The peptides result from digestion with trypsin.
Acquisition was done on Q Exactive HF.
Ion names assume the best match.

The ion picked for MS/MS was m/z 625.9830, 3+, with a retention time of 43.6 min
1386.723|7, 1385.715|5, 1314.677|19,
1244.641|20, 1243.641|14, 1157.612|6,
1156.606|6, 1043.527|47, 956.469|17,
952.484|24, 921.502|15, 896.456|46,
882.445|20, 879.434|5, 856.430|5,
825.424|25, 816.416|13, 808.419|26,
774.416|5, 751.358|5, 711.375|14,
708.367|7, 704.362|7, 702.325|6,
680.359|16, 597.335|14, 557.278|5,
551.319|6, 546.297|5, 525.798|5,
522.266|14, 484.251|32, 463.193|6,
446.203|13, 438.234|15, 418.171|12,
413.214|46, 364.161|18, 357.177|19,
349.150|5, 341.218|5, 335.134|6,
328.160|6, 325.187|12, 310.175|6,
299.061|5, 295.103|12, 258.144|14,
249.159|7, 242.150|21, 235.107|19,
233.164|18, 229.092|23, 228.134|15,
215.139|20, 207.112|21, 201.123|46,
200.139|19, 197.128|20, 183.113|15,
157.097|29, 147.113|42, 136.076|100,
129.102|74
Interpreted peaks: {"147.113": "y1", "413.214": "y3", "207.112": "y3 2+", "484.251": "y4", "597.335": "y5", "711.375": "y6", "825.424": "y7", "896.456": "y8", "1043.527": "y9", "522.266": "y9 2+", "1156.606": "y10", "1243.641": "y11", "1314.677": "y12", "1385.715": "y13", "157.097": "b2", "328.160": "b4", "258.144": "y2-H2O", "879.434": "y8-NH3", "702.325": "b8-H2O", "129.102": "a2", "183.113": "internal SL-H2O", "200.139": "internal NL-CO", "201.123": "internal SL", "228.134": "internal NL", "229.092": "internal NN", "235.107": "internal YA", "335.134": "internal GNY", "349.150": "internal NYA", "136.076": "imm Y", "1157.612": "y10 iso1", "1244.641": "y11 iso1", "1386.723": "y13 iso1"}
Candidate: VGGNYAASLFANNLAHEK, confident
Modifications: none | Formula: C83H126N24O26 | Error: -0.2 ppm | Matched intensity: 66% | Bonds covered: 14 of 17 | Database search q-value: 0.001 | Neutral mass: 1874.927 Da